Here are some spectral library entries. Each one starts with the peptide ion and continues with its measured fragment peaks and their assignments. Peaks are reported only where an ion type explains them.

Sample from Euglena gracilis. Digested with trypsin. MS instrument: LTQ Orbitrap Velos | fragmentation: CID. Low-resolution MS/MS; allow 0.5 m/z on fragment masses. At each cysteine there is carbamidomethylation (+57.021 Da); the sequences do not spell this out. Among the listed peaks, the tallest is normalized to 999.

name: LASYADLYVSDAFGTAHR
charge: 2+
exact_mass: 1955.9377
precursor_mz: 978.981
msms:
  484.48: 60  # y4+
  541.33: 330  # y5+
  603.40: 105  # b6-H2O+
  621.31: 136  # b6+
  688.40: 233  # y6+
  689.44: 119  # y6+ 13C
  716.46: 91  # b7-H2O+
  717.58: 119  # y13-H2O++
  734.54: 65  # b7+
  759.44: 879  # y7+
  760.43: 417  # y7+ 13C
  843.44: 73  # y15++
  874.53: 370  # y8+
  875.48: 170  # y8+ 13C
  879.55: 149  # b8-H2O+
  880.65: 82  # b8-H2O+ 13C
  887.10: 273  # y16++
  897.54: 142  # b8+
  898.62: 72  # b8+ 13C
  922.81: 90  # y17++
  996.56: 72  # b9+
  1042.52: 71  # y10-H2O+
  1060.60: 922  # y10+
  1061.61: 500  # y10+ 13C
  1065.59: 60  # b10-H2O+
  1198.59: 59  # b11+
  1223.67: 999  # y11+
  1224.67: 577  # y11+ 13C
  1336.75: 377  # y12+
  1337.76: 152  # y12+ 13C
  1416.70: 55  # b13+
  1451.88: 173  # y13+
  1452.89: 127  # y13+ 13C
  1522.84: 103  # y14+
Assignment confidence: 99%

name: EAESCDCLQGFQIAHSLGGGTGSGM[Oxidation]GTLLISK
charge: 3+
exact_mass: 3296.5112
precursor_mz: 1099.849
msms:
  845.16: 355  # y18++
  880.56: 496  # y19++
  935.60: 446  # y9+
  936.92: 470  # y20++
  947.30: 253  # b8-H2O+
  961.42: 366  # y28+++
  990.47: 385  # y29+++
  1001.31: 857  # y21++
  1033.25: 237  # y30+++
  1167.42: 931  # y24++
  1180.66: 331  # y12+
  1181.73: 235  # y12+ 13C
  1223.58: 324  # y25++
  1237.88: 343  # y13+
  1279.56: 308  # b11-H2O+
  1294.55: 363  # y14+
  1295.61: 229  # y14+ 13C
  1351.89: 999  # y15+
  1352.81: 977  # y15+ 13C
  1361.04: 527  # y27++
  1441.58: 759  # y28++
  1485.04: 898  # y29++
Assignment confidence: 99%